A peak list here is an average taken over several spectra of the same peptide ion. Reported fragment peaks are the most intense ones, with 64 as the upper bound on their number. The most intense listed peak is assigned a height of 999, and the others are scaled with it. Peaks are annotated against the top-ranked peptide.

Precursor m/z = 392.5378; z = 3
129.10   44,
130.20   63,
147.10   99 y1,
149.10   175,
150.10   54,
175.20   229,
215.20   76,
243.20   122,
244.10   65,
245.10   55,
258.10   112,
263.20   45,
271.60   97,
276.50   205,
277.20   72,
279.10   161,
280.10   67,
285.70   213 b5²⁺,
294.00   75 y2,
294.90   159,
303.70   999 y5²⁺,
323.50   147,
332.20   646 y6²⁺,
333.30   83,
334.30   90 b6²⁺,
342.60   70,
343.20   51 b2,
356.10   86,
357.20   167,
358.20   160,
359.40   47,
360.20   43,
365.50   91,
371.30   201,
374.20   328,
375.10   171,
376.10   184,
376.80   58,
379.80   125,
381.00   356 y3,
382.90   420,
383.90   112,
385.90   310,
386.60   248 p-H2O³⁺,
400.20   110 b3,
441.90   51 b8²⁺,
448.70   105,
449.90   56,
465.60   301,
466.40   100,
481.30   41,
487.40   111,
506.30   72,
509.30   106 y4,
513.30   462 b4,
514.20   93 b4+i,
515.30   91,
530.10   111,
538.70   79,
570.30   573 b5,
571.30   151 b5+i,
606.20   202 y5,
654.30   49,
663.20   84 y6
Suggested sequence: RWGLGPQSM(ox)K
Match probability: 99%
Also possible: n/a
Modified residues: oxidation on M9
Molecular formula: C51H82N16O14S
Calculated mass: 1174.5917 Da
Share of listed intensity explained: 45%
Bonds covered: 8 of 9

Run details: The origin of the sample is Schizosaccharomyces pombe. Note that fragmentation was by CID. Expect fragment mass errors of up to 0.5 m/z.